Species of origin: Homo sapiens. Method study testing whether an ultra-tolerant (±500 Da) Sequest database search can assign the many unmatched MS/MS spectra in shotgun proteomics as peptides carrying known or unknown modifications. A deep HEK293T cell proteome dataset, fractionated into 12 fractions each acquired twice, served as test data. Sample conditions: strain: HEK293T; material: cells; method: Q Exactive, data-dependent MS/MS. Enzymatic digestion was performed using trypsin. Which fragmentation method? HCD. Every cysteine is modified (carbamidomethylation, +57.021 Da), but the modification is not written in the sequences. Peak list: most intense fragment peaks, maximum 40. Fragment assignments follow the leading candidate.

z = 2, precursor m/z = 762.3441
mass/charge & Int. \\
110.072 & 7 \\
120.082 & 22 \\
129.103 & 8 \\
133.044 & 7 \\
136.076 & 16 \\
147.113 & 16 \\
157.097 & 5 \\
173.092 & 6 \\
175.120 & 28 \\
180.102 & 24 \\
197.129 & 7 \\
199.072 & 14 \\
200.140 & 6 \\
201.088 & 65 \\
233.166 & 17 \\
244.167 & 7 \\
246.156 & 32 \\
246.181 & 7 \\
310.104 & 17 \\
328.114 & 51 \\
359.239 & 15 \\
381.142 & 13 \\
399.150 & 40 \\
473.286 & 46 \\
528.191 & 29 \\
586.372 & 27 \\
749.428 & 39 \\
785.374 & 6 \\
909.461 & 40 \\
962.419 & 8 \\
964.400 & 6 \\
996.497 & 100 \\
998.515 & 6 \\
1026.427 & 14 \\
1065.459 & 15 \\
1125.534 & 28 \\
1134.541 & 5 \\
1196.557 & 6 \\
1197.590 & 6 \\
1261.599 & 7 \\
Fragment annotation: [(175.120, "y1 +R"), (246.156, "y2 +A"), (359.239, "y3 +I"), (473.286, "y4 +N"), (586.372, "y5 +I"), (749.428, "y6 +Y"), (909.461, "y7 +C"), (996.497, "y8 +S"), (1125.534, "y9 +E"), (1196.557, "y10 +A"), (199.072, "b2 +[Gln->pyro-Glu]-QS"), (328.114, "b3 +E"), (399.150, "b4 +A"), (528.191, "b5 +E"), (310.104, "b3-18"), (381.142, "b4-18"), (173.092, "int EA-28"), (201.088, "int EA"), (133.044, "imm. C(cam)"), (136.076, "imm. Y")]
Best hit: [Gln->pyro-Glu]-QSEAESCYINIAR (near certain, 99%)
Modifications: cyclisation to pyroglutamate on the N-terminus; Calculated mass: 1522.6722 Da; Precursor mass error: +0.9 ppm; Backbone bonds with an ion: 11 of 12; Source protein: Tyrosine-protein phosphatase non-receptor type 3 (PTPN3, P26045); Taxon: Homo sapiens; Observed mass: 1522.674 Da; Residues whose order the peaks leave open: Q1-S2